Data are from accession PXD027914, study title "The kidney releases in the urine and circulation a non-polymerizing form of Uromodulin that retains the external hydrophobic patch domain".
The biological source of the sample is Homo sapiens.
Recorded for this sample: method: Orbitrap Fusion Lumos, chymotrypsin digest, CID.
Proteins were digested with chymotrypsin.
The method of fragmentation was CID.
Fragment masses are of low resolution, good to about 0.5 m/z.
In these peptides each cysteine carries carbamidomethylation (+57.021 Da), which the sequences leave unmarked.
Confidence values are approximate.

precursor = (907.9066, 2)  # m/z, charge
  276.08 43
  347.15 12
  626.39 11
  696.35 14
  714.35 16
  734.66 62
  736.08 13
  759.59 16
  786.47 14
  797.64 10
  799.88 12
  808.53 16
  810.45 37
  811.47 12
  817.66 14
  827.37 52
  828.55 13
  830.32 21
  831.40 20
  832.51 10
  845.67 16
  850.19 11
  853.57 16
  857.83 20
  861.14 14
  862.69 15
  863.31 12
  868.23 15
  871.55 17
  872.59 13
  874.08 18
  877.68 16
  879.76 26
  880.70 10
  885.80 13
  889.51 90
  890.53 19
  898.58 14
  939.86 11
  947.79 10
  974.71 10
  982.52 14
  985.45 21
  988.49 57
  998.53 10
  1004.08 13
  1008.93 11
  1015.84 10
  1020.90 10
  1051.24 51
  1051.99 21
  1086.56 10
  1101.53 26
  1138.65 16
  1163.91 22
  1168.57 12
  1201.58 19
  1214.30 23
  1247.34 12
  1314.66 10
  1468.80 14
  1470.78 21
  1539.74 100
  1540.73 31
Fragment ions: {"b17": 1539.74, "y10": 988.49, "b9": 827.37, "y2": 276.08, "b17 isotope": 1540.73, "y11": 1101.53, "y8": 830.32, "b11": 985.45, "b13": 1201.58, "b8": 714.35, "b16": 1468.80, "b8-H2O": 696.35, "b9 isotope": 828.55, "y3": 347.15, "b12": 1086.56}
Interpretation: GGPDACGVISATDGPLAPC
Confidence: 90%
Modified residues: only the fixed ones; Formula: C74H119N21O28S2; Precursor error: +0.6 ppm; Bond coverage: 7 of 18; From protein: IgGFc-binding protein (FCGBP, Q9Y6R7); Neutral mass: 1813.799 Da; Peptide ends: one end was not made by the enzyme; Order taken from the database: G1-V8, S10-A11, G14-L16, P18-C19